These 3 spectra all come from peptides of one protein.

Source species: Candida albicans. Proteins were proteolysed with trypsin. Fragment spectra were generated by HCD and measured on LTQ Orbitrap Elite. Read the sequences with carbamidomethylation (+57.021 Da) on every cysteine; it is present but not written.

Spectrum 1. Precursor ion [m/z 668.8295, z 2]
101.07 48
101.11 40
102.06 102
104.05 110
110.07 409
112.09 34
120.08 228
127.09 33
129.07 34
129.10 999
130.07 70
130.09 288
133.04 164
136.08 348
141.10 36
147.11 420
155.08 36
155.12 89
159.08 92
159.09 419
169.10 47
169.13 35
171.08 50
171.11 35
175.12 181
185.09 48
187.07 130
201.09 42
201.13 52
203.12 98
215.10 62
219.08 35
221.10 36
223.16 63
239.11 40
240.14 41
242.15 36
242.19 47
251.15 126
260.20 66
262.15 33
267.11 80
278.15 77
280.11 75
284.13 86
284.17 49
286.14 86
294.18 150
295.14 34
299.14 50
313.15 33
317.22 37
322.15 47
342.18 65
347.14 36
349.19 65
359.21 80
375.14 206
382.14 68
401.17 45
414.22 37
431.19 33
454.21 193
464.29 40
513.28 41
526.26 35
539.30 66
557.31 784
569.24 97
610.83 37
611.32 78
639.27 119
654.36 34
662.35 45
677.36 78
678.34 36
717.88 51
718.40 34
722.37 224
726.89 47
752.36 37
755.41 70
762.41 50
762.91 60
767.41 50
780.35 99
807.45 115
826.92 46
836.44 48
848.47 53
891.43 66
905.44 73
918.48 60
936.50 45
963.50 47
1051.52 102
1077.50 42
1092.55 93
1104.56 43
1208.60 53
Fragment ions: 175.12 y1 +R; 262.15 y2 +S; 359.21 y3 +P; 557.31 y5 +PT; 807.45 y7 +HI; 936.50 y8 +E; 1051.52 y9 +D; 526.26 y9++; 611.32 y11++ +AV; 187.07 b2 +DA; 286.14 b3 +V; 401.17 b4 +D; 780.35 b7 +EHI; 342.18 y3-NH3; 539.30 y5-H2O; 918.48 y8-H2O; 159.08 a2; 752.36 a7; 382.14 int(DEH); 102.06 imm. E; 110.07 imm. H; 112.09 imm. R-NH3
Best hit: DAVDEHIPTPSR [confident]

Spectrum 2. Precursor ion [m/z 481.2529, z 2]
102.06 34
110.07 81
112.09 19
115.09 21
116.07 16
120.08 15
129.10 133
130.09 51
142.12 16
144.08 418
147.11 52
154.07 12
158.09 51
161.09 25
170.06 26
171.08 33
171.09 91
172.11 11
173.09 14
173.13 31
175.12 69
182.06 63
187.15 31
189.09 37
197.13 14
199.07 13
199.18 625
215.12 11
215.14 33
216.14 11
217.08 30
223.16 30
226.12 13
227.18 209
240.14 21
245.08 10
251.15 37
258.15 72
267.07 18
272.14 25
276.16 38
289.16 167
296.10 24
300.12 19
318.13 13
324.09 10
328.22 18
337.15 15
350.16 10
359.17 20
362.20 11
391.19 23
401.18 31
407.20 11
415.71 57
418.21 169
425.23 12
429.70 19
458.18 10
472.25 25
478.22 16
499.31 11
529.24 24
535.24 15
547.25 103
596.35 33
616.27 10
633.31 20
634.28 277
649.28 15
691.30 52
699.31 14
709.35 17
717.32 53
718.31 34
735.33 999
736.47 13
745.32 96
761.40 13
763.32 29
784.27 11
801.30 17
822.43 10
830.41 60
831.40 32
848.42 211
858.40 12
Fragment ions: 175.12 y1 +R; 289.16 y3 +GG; 418.21 y4 +E; 547.25 y5 +E; 634.28 y6 +S; 735.33 y7 +T; 848.42 y8 +L; 227.18 b2 +IL; 328.22 b3 +T; 158.09 y1-NH3; 215.12 y2-NH3; 272.14 y3-NH3; 401.18 y4-NH3; 529.24 y5-H2O; 616.27 y6-H2O; 717.32 y7-H2O; 359.17 y7-H2O++; 415.71 y8-H2O++; 199.18 a2; 472.25 precursor-H2O++; 161.09 int(TS-CO); 171.08 int(TS-H2O); 187.15 int(LT-CO); 189.09 int(TS); 197.13 int(LT-H2O); 199.07 int(SE-H2O); 215.14 int(LT); 217.08 int(SE); 300.12 int(TSE-H2O); 318.13 int(TSE); 102.06 imm. E; 112.09 imm. R-NH3
Best hit: ILTSEEGGR [confident]

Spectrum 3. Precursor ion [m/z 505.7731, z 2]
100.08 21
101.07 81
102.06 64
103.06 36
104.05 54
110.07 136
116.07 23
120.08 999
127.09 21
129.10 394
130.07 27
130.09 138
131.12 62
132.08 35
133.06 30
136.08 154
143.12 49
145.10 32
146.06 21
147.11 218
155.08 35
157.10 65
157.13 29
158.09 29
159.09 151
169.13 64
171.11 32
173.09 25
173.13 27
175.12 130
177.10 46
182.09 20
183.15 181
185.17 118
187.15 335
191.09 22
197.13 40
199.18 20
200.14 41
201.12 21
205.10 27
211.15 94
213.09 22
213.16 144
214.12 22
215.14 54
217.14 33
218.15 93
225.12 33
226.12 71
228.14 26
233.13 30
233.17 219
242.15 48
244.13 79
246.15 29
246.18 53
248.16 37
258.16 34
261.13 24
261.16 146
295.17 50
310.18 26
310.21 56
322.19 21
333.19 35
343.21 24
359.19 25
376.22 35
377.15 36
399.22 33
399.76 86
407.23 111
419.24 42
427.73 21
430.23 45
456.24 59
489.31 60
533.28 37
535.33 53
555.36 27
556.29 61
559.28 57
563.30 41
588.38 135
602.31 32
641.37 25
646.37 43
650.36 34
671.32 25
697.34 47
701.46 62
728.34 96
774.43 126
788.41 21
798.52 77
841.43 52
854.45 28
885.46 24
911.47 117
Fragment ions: 147.11 y1 +K; 310.18 y2 +Y; 407.23 y3 +P; 535.33 y4 +K; 650.36 y5 +D; 399.22 y6++ +F; 854.45 y7 +G; 427.73 y7++; 911.47 y8 +G; 456.24 y8++; 157.10 b2 +VG; 214.12 b3 +G; 130.09 y1-NH3; 129.10 a2; 377.15 int(GGFD); 120.08 imm. F; 136.08 imm. Y
Best hit: VGGFDKPYK [confident]

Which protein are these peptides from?
Elongation factor Tu (TUF1, Q5ABC3).

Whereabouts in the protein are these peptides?
DAVDEHIPTPSR (220-231), VGGFDKPYK (272-280), ILTSEEGGR (338-346).

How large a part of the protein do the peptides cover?
30/426 residues (7%).